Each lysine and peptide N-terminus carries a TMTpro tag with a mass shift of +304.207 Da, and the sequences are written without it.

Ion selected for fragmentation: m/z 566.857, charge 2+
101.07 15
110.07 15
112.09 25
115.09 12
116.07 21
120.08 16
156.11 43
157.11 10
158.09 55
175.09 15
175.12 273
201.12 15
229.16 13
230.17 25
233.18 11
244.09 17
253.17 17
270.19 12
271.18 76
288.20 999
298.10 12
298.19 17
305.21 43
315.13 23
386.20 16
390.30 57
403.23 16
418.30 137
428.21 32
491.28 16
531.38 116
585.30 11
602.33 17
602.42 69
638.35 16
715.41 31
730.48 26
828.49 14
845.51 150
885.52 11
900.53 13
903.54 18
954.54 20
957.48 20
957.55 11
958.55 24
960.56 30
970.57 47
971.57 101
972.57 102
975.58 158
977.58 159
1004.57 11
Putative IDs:
- LLAQDIR, 0.99
PTMs: only the fixed ones
Elemental formula: C44[13C]7H90N12[15N]2O14
Calculated mass: 1131.6936 Da
Intensity explained: 69%
Cleavages seen: 6 of 6
From protein: Epoxide hydrolase 1 (Ephx1, Q9D379)
Location: 440-446
Organism: Mus musculus
Residues the ladder does not order: none
Ions assigned: y_1 +R 175.12; y_2 +I 288.20; y_3 +D 403.23; y_5 +AQ 602.33; y_6 +L 715.41; b_1 +L 418.30; b_2 +L 531.38; b_3 +A 602.42; b_4 +Q 730.48; b_5 +D 845.51; y_1-H2O 157.11; y_1-NH3 158.09; y_2-H2O 270.19; y_2-NH3 271.18; y_3-NH3 386.20; y_5-NH3 585.30; b_5-NH3 828.49; a_1 390.30; internal QD 244.09; internal AQD 315.13; internal LAQD 428.21; imm Q 101.07; imm R-NH3 112.09; cleaved tag 305.21

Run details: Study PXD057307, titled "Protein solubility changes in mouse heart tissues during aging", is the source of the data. Species: Mus musculus. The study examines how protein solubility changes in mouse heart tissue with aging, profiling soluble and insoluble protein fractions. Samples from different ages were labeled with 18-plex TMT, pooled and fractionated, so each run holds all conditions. Recorded for this sample: material: heart tissue; fraction: 40. Enzyme used for proteolysis: trypsin. MS/MS on Q Exactive HF, fragmentation by HCD.